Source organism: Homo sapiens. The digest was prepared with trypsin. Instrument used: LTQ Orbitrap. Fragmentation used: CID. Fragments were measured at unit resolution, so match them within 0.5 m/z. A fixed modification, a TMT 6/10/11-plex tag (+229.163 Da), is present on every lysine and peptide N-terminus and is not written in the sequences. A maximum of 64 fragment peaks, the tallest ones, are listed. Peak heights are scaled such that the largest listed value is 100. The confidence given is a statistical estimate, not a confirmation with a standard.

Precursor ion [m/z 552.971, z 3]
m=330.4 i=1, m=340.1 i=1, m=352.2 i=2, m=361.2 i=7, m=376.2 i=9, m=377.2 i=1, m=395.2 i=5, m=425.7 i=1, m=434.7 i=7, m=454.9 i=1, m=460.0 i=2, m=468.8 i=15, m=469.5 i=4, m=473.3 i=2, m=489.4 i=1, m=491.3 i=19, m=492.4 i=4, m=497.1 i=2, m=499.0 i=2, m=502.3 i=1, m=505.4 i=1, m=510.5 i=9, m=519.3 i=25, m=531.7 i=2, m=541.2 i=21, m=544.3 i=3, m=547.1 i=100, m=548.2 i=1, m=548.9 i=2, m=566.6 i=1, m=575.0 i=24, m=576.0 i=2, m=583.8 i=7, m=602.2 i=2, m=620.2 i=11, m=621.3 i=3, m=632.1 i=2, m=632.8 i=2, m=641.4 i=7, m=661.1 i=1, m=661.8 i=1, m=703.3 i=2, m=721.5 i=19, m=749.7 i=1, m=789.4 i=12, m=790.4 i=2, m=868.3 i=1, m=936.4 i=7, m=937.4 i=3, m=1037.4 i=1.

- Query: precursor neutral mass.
  That works out to 1655.891 Da: (m/z − 1.00728) × 3.

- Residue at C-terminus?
  Lysine [K].

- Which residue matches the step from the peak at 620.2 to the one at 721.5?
  Delta = 101.3; match: threonine (T) (residue mass 101.0).

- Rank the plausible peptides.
  GFLNQFTEDK
Confidence: 99%

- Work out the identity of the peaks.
  361.2: y4²⁺; 376.2: y1; 377.2: y1 isotope; 395.2: b5²⁺; 434.7: y5²⁺; 468.8: b6²⁺; 491.3: y2; 492.4: y2 isotope; 510.5: b7-H2O²⁺; 519.3: b7²⁺ or a3; 575.0: b8-H2O²⁺; 583.8: b8²⁺; 620.2: y3; 621.3: y3 isotope; 641.4: b9²⁺; 703.3: y4-H2O; 721.5: y4; 789.4: b5; 790.4: b5 isotope; 936.4: b6; 937.4: b6 isotope